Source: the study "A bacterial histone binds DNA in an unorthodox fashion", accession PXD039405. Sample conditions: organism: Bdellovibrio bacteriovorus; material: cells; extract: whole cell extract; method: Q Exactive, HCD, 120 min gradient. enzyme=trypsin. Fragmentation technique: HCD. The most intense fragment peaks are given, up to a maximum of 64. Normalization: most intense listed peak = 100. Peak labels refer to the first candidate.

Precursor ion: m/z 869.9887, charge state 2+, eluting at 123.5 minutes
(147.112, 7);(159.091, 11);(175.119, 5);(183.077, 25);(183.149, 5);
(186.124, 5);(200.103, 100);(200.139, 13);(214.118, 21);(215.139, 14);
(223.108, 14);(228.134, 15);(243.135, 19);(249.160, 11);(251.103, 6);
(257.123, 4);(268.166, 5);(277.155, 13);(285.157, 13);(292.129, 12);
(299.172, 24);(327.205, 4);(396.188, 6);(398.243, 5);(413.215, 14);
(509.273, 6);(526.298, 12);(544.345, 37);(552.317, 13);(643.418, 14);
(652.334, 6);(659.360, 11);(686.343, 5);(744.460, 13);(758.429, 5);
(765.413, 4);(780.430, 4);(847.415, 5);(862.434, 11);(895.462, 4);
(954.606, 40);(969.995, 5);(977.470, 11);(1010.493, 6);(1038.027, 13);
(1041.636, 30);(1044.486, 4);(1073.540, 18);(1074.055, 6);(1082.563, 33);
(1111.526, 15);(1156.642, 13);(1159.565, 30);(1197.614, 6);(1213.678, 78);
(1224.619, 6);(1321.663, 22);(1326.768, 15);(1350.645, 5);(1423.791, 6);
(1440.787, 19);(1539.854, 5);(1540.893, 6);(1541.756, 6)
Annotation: y1 = 147.112, y5 = 544.345, y6 = 643.418, y7 = 744.460, y9 = 954.606, y10 = 1041.636, y11 = 1156.642, y12 = 1213.678, y13 = 1326.768, y14 = 1440.787, y15 = 1539.854, b2 = 200.103, b3 = 299.172, b4 = 413.215, b5 = 526.298, y14-NH3 = 1423.791, b2-NH3 = 183.077, b4-NH3 = 396.188, b5-NH3 = 509.273, VN-CO internal = 186.124, QV-CO internal = 200.139, VN internal = 214.118, LT internal = 215.139, QV internal = 228.134, NLG internal = 285.157, VNL internal = 327.205, GNLI internal = 398.243
Sequences that fit:
1. AQVNLGDSPLTVGNLIK: 99%
Formula: C76H131N21O25
Theoretical neutral mass: 1737.9625 Da
Explained intensity: 60%
Bond coverage: 11 of 16
Protein's organism: Bdellovibrio bacteriovorus
Observed mass: 1737.963 Da
Residues the ladder does not order: A1-Q2, P9-L10, G13-I16